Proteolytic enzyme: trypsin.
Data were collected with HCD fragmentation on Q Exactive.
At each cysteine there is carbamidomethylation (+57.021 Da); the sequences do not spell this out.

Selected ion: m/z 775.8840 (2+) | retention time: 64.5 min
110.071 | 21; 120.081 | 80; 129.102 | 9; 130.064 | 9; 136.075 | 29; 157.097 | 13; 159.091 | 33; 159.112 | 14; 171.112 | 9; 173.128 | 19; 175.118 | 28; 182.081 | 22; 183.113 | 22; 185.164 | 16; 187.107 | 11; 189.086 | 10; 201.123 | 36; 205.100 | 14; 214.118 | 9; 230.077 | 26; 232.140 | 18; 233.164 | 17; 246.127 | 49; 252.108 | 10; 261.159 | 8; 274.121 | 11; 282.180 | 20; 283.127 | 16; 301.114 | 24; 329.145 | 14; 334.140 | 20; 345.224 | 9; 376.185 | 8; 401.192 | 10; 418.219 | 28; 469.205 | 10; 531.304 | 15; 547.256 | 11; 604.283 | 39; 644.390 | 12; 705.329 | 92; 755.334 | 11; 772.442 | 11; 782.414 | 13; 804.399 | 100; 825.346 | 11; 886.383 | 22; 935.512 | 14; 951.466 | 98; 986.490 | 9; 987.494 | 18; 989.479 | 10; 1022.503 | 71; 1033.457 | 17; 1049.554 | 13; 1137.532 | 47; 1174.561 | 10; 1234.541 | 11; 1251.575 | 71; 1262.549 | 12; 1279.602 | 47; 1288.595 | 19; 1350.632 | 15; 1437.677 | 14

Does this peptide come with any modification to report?
The answer is no.

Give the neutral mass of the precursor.
M = (m/z − 1.00728) × 2 = 1549.753 Da.

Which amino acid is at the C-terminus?
R = arginine.

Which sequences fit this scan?
LSVNDAFVTGEWGR, high

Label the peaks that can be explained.
immonium F	120.08
immonium W	159.09
internal SV-CO	159.11
a2	173.13
y1	175.12
b2-H2O	183.11
internal SV	187.11
b2	201.12
internal VN	214.12
internal ND	230.08
y2	232.14
b3-H2O	282.18
internal NDA	301.11
internal VND	329.15
internal DAF	334.14
y3-NH3	401.19
y3	418.22
y4	547.26
y5	604.28
y6	705.33
y7	804.40
y8	951.47
b10-H2O	986.49
y9	1022.50
y10	1137.53
y11-NH3	1234.54
y11	1251.58
y12	1350.63
y13	1437.68